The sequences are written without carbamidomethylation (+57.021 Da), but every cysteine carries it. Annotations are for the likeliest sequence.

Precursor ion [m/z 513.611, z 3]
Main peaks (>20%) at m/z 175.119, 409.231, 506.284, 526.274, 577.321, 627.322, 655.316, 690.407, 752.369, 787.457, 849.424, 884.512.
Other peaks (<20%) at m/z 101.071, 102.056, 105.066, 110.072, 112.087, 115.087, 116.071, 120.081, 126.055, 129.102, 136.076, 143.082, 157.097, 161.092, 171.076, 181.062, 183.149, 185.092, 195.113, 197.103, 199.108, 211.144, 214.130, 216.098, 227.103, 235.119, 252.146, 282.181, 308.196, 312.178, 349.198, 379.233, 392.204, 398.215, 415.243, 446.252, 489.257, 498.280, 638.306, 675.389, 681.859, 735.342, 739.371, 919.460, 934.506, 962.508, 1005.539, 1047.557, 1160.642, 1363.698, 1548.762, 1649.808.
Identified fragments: 101.071 (Q immonium), 102.056 (E immonium), 110.072 (H immonium), 112.087 (R-NH3 immonium), 157.097 (internal PS-CO), 175.119 (y1), 183.149 (internal PL-CO), 185.092 (internal PS), 195.113 (internal PP), 197.103 (b2-NH3), 199.108 (internal EP-CO), 211.144 (internal PL), 214.130 (b2), 216.098 (internal SQ), 227.103 (internal EP), 235.119 (internal PH), 282.181 (internal PLA), 308.196 (internal PPL), 312.178 (y2), 379.233 (internal PPLA), 392.204 (y3-NH3), 398.215 (b4), 409.231 (y3), 489.257 (y4-NH3), 498.280 (y9-H2O^2), 506.284 (y4), 526.274 (b5), 577.321 (y5), 627.322 (a6), 655.316 (b6), 690.407 (y6), 735.342 (b7-NH3), 752.369 (b7), 787.457 (y7), 849.424 (b8), 884.512 (y8), 934.506 (a9), 962.508 (b9)
Rank 1: GRPSQEPPLAPPHR
Match confidence: very strong
Other candidates: none close
Modifications: none; Chemical formula: C67H107N23O19; Calculated mass: 1537.8114 Da; Bond coverage: 11 of 13; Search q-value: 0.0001; From protein: Lysine-specific demethylase 9 (RSBN1, Q5VWQ0); Order not fixed by the main ion series: G1-R2, P3-S4

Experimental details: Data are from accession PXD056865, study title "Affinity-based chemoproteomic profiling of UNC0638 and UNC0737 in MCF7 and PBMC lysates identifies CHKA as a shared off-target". Sample origin: Homo sapiens. Sample details: strain: MCF7; material: whole cell lysate; extract: affinity pull-down on immobilised UNC0965 (biotinylated UNC0638). Digestion: trypsin. Analysis was carried out on Q Exactive. Where isotope peaks gave a fragment's charge, it was converted to its singly charged m/z.